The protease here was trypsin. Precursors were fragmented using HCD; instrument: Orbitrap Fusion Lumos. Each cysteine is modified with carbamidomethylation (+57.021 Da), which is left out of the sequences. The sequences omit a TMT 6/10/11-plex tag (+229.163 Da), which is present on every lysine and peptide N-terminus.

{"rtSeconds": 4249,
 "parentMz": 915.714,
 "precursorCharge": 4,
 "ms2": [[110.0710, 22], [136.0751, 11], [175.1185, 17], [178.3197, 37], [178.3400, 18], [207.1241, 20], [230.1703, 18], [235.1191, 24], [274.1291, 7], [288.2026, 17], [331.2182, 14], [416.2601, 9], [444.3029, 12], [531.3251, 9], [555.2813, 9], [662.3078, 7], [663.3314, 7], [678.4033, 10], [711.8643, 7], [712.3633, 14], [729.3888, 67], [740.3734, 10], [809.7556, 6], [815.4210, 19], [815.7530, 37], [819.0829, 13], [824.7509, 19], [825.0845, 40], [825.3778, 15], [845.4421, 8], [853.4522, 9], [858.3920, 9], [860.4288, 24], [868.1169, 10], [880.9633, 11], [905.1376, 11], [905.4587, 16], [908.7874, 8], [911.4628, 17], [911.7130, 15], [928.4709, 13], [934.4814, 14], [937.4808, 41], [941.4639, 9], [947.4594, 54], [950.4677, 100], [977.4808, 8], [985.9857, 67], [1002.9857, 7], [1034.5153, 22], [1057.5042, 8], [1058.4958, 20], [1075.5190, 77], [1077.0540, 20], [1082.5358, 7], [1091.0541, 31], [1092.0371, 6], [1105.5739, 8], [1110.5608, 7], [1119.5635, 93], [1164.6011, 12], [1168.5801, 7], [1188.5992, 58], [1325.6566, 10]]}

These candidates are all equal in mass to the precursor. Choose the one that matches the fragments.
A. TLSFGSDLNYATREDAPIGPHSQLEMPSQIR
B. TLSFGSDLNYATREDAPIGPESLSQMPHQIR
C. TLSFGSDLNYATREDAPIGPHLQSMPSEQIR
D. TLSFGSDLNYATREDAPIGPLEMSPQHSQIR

Candidate C.

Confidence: confident, 99%
Annotated peaks: 950.4677 -> b15 2+, 1119.5635 -> b19 2+, 1075.5190 -> y9, 729.3888 -> y6, 985.9857 -> b16 2+, 1188.5992 -> y10, 947.4594 -> y8, 937.4808 -> b7, 825.0845 -> b21 3+ isotope, 1091.0541 -> b18 2+, 235.1191 -> int(PH), 860.4288 -> y7, 1034.5153 -> b17 2+, 110.0710 -> immonium H, 207.1241 -> int(PH-CO), 1058.4958 -> y9-NH3, 824.7509 -> b21 3+, 230.1703 -> whole tag, 288.2026 -> y2, 911.4628 -> prec-NH3 4+, 175.1185 -> y1, 911.7130 -> prec-NH3 4+ isotope, 712.3633 -> y6-NH3, 331.2182 -> b1, 444.3029 -> b2, 1164.6011 -> b9, 905.1376 -> b23 3+, 880.9633 -> y16 2+, 136.0751 -> immonium Y, 678.4033 -> b4, 740.3734 -> y13 2+, 1325.6566 -> y11, 941.4639 -> b15-H2O 2+, 416.2601 -> y3, 531.3251 -> b3, 977.4808 -> b16-NH3 2+, 1057.5042 -> y9-H2O, 845.4421 -> y15 2+, 711.8643 -> y12 2+, 1002.9857 -> y18 2+, 1082.5358 -> b18-NH3 2+, 1110.5608 -> y30 3+, 663.3314 -> y11 2+